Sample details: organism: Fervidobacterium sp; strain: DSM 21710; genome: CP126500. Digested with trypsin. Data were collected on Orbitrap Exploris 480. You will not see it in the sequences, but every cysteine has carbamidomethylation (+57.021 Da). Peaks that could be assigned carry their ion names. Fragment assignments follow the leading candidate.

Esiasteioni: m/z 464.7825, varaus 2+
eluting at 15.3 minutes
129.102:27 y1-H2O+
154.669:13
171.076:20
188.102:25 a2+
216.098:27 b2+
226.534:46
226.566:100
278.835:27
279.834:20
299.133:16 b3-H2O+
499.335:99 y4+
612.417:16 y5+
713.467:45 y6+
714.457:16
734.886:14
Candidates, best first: {"NTTIPVRK": 0.90}
Molecular formula: C40H73N13O12 | Calculated mass: 927.5502 Da | Precursor mass error: +0.3 ppm | Intensity explained: 50% | Bond coverage: 3 of 7 | Observed mass: 927.550 Da